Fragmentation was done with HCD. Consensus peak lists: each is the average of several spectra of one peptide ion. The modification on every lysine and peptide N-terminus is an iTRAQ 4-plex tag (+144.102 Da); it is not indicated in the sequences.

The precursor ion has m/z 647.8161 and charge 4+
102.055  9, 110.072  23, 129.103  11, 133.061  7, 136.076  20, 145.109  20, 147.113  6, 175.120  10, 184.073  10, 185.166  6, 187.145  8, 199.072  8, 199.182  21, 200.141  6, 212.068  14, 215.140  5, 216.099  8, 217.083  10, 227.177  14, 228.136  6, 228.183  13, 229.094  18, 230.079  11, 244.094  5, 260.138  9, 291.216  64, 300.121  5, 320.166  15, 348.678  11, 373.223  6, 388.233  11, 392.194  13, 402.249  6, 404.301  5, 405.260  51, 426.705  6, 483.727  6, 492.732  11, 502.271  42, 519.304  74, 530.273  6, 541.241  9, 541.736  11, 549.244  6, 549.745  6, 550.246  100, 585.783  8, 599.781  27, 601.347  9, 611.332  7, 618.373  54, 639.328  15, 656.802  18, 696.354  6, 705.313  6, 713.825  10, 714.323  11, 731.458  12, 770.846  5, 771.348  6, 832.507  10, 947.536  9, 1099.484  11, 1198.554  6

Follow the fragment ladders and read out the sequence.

With a charge of 4+, the precursor at m/z 647.8161 amounts to 2587.235 Da as a neutral molecule.

y series read C-terminus first; origin at water plus a proton (19.018):
y1 291.216: +272.198 = K(+144.10)
y2 405.260: +114.044 = N
y3 519.304: +114.044 = N
y4 618.373: +99.069 = V
y5 731.458: +113.085 = L/I
y6 832.507: +101.049 = T
y7 947.536: +115.029 = D
Difference between MH+ and the last y ion: 1640.71 = a gap that this step does not resolve

The b series goes from the N-terminus, and its starting value is a proton (1.007):
b1 260.138: +259.131 = D with the terminal +144.10
b2 373.223: +113.085 = L/I
b3 502.271: +129.048 = E
b4 639.328: +137.057 = H
b5 696.354: +57.026 = G
b? 1099.484: +403.130 = a gap that this step does not resolve
b? 1198.554: +99.070 = V

b 1198.554 plus y 947.536 differs from the neutral mass plus two protons by 443.16 = a gap that this step does not resolve

These singly charged ions give only part of the sequence: DLEHG[403.130 Da]V[443.16 Da]DTLVNNK. L is written for L/I.

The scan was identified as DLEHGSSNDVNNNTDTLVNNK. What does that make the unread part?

- SSND: calculated 403.134, observed 403.130
- NNNT: calculated 443.176, observed 443.16
Whole peptide: calculated 2587.235 Da, measured 2587.235.

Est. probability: 0.99
Annotation: 102.055 -> imm(E); 110.072 -> imm(H); 145.109 -> intact tag; 187.145 -> int(TL-CO); 199.072 -> int(TD-H2O); 215.140 -> int(TL); 216.099 -> int(NT); 217.083 -> int(TD); 229.094 -> int(NN); 230.079 -> int(ND); 260.138 -> b1; 291.216 -> y1; 320.166 -> b4^2; 348.678 -> b5^2; 373.223 -> b2; 388.233 -> y2-NH3; 392.194 -> b6^2; 405.260 -> y2; 426.705 -> b7-H2O^2; 483.727 -> b8-H2O^2; 492.732 -> b8^2; 502.271 -> b3; 519.304 -> y3; 541.241 -> b9-H2O^2; 541.736 -> b9-NH3^2; 550.246 -> b9^2; 599.781 -> b10^2; 601.347 -> y4-NH3; 611.332 -> a4; 618.373 -> y4; 639.328 -> b4; 656.802 -> b11^2; 696.354 -> b5; 705.313 -> b12-NH3^2; 713.825 -> b12^2; 714.323 -> b12^2 13C; 731.458 -> y5; 770.846 -> b13^2; 771.348 -> b13^2 13C; 832.507 -> y6; 947.536 -> y7; 1099.484 -> b9; 1198.554 -> b10